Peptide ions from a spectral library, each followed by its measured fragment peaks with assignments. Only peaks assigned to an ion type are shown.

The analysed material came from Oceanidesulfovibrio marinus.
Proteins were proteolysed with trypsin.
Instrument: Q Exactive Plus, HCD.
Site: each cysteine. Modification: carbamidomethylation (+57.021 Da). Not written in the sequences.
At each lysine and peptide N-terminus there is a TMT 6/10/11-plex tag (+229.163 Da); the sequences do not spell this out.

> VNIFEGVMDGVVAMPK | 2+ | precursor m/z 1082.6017
-----
230.17 (int. 25) (whole tag)
301.24 (int. 7) (a1+)
304.10 (int. 3) (int. MDG)
329.24 (int. 14) (b1+)
376.28 (int. 9) (y1+)
443.28 (int. 13) (b2+)
473.33 (int. 100) (y2+)
528.37 (int. 8) (a3+)
556.37 (int. 14) (b3+)
604.37 (int. 19) (y3+)
675.40 (int. 15) (y4+)
703.43 (int. 11) (b4+)
774.47 (int. 9) (y5+)
832.48 (int. 17) (b5+)
889.50 (int. 7) (b6+)
930.57 (int. 16) (y7+)
960.57 (int. 3) (a7+)
988.57 (int. 13) (b7+)
1045.59 (int. 4) (y8+)
1073.59 (int. 4) (precursor-H2O++)
1074.09 (int. 6) (precursor-NH3++)
1119.61 (int. 5) (b8+)
1176.63 (int. 5) (y9+)
1234.63 (int. 15) (b9+)
1291.66 (int. 5) (b10+)
1332.72 (int. 4) (y11+)
1390.72 (int. 8) (b11+)
1489.80 (int. 7) (b12+)
1560.83 (int. 8) (b13+)
1608.84 (int. 3) (y13+)
1691.87 (int. 8) (b14+)
-----
Confidence in the match: confident, 99%

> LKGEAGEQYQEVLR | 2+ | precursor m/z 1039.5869
-----
175.12 (int. 100) (y1+)
230.17 (int. 79) (whole tag)
343.25 (int. 37) (b1+)
387.27 (int. 36) (y3+)
700.51 (int. 34) (b2+)
781.93 (int. 14) (b10++)
846.45 (int. 29) (b11++)
868.46 (int. 18) (y13++)
868.97 (int. 26) (y13++ M+1)
886.58 (int. 36) (b4+)
895.99 (int. 26) (b12++)
935.50 (int. 27) (y7+)
952.53 (int. 18) (b13++)
957.61 (int. 16) (b5+)
1030.58 (int. 34) (precursor-H2O++)
1031.08 (int. 82) (precursor-NH3++)
1121.56 (int. 11) (y9+)
1143.68 (int. 22) (b7+)
1192.60 (int. 23) (y10+)
1378.66 (int. 26) (y12+)
1691.90 (int. 15) (b11+)
1735.91 (int. 13) (y13+)
1790.96 (int. 15) (b12+)
1904.04 (int. 17) (b13+)
-----
Confidence in the match: confident, 99%